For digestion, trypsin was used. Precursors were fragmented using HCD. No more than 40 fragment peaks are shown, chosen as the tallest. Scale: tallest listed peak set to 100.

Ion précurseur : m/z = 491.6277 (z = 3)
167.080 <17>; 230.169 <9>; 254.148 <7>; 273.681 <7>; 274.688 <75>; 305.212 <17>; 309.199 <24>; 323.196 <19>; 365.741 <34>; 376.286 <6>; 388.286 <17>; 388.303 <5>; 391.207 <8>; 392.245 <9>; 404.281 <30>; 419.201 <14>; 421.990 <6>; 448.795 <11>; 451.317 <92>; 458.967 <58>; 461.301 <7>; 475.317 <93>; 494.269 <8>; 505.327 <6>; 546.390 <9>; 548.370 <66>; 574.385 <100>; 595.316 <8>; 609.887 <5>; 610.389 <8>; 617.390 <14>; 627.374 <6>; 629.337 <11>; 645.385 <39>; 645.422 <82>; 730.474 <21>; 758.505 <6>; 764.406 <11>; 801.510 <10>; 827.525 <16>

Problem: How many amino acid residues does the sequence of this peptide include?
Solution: Length: 8 residues.

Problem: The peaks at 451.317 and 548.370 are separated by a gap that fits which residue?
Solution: Delta = 97.053; match: proline (P) (residue mass 97.053).

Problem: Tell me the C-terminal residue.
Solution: K = lysine.

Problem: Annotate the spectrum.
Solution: 574.385 (b3+); 475.317 (b2+); 451.317 (y1+); 645.422 (b4+); 274.688 (y2++); 548.370 (y2+); 458.967 (p-H3PO4+++); 365.741 (y4-H3PO4++); 404.281 (b1+); 309.199 (y3-H3PO4++); 730.474 (y4-H3PO4+); 305.212 (tag ion); 827.525 (b6-H3PO4+); 617.390 (y3-H3PO4+); 801.510 (y5-H3PO4+); 546.390 (a3+); 376.286 (a1+); 758.505 (b5+)

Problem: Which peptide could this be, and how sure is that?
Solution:
#1 [+304.2071]-VAVALS[+79.9663]PK[+304.2071] [confident]

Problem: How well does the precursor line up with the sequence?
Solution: Error in ppm: -3.2 (calculated m/z 491.6293).

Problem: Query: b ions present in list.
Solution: b1, b2, b3, b4 and b5.

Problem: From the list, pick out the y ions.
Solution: y1 and y2.